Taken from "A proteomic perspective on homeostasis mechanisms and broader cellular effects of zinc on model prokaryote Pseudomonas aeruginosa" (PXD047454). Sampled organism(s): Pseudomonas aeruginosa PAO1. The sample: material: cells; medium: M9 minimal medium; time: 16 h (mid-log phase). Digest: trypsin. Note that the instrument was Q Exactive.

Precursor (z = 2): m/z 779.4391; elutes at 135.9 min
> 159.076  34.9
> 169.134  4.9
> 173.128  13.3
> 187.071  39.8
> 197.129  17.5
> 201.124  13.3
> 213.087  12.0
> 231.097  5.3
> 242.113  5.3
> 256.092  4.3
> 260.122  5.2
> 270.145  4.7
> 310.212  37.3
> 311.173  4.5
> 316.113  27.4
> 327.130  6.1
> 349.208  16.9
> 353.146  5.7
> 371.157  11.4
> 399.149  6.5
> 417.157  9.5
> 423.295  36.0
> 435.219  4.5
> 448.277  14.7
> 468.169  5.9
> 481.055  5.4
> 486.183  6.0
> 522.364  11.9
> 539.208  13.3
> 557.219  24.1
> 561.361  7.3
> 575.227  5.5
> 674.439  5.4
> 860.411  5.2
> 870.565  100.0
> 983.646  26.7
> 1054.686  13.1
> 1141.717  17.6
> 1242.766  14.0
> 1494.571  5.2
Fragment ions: y3 (349.21), y4 (448.28), y5 (561.36), y6 (674.44), y8 (870.57), y9 (983.65), y10 (1054.69), y11 (1141.72), y12 (1242.77), b2 (187.07), b3 (316.11), b4 (417.16), b6 (575.23), b4-H2O (399.15), b5-H2O (486.18), b6-H2O (557.22), a2 (159.08), internal PV-CO (169.13), internal VT-CO (173.13), internal PV (197.13), internal VT (201.12), internal ET-H2O (213.09), internal ET (231.10), internal TSA-H2O (242.11), internal TSA (260.12), internal IPV (310.21), internal IPVI (423.30), internal PVIIV (522.36)
Rank 1: DAETSAIPVIIVTTK (99%)
Elemental formula: C69H120N16O24
Calculated mass: 1556.8661 Da
Matched intensity: 87%
Backbone bonds with an ion: 10 of 14
Species: Pseudomonas aeruginosa